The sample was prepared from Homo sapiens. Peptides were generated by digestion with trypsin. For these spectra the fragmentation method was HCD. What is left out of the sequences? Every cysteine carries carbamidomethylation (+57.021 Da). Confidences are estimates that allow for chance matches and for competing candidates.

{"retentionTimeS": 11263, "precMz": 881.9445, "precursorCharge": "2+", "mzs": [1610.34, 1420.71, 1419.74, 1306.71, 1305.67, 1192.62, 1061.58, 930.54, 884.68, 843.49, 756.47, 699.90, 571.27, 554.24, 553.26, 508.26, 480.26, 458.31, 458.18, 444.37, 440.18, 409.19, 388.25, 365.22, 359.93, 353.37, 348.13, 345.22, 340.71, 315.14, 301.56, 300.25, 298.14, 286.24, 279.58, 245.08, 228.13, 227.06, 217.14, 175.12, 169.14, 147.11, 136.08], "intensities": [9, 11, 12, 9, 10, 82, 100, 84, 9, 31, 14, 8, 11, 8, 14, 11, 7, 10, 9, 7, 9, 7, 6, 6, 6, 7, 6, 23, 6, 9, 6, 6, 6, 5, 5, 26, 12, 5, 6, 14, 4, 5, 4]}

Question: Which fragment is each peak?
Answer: y1 (175.12) | y3 (345.22) | y4 (458.31) | y7 (756.47) | y8 (843.49) | y9 (930.54) | y10 (1061.58) | y11 (1192.62) | y13 (1419.74) | b2 (245.08) | b4 (458.18) | b5 (571.27) | b2-H2O (227.06) | b4-H2O (440.18) | b5-H2O (553.26) | b5-NH3 (554.24) | internal NL (228.13)

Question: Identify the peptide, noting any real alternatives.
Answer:
1) EDVNLMMSSGQILGIR (99%)

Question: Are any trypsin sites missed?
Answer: It has none.